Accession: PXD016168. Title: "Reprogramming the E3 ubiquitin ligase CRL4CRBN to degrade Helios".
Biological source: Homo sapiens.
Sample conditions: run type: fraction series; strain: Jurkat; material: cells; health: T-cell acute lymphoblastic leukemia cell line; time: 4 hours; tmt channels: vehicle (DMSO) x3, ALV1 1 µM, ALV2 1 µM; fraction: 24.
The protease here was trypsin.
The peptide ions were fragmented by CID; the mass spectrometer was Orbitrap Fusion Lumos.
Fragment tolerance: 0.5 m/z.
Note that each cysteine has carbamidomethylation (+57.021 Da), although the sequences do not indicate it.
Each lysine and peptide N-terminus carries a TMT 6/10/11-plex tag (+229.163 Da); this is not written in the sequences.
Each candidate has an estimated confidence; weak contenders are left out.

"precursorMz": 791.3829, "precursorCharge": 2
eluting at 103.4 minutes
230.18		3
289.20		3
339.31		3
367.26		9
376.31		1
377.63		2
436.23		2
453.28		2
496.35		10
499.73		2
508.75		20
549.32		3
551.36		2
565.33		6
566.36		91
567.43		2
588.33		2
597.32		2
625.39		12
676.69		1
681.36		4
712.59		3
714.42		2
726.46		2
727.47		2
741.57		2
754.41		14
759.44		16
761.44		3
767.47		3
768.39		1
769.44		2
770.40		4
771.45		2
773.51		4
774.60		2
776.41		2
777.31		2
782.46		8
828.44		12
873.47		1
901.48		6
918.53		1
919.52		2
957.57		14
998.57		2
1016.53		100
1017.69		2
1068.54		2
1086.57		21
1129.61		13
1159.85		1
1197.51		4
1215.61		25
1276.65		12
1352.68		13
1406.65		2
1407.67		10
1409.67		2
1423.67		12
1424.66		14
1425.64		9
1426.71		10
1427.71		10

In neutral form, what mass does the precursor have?
The neutral mass is 1580.751 Da, from (m/z − 1.00728) × 2.

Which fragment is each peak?
453.28 -> y3 +FMR, 566.36 -> y4 +L, 681.36 -> y5 +D, 828.44 -> y6 +F, 957.57 -> y7 +E, 1086.57 -> y8 +E, 1215.61 -> y9 +E, 367.26 -> b1 +H, 496.35 -> b2 +E, 625.39 -> b3 +E, 754.41 -> b4 +E, 901.48 -> b5 +F, 1016.53 -> b6 +D, 508.75 -> b6++, 1129.61 -> b7 +L, 565.33 -> b7++, 1276.65 -> b8 +F, 1407.67 -> b9 +M, 289.20 -> y2-NH3, 436.23 -> y3-NH3, 549.32 -> y4-NH3, 1068.54 -> y8-H2O, 1197.51 -> y9-H2O, 339.31 -> a1, 726.46 -> a4, 782.46 -> prec-H2O++, 567.43 -> y4 iso1, 1017.69 -> b6 iso1

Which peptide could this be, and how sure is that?
HEEEFDLFMR
Estimated confidence: secure

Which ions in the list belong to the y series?
y3, y4, y5, y6, y7, y8 and y9.

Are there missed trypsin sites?
Missed sites: 0.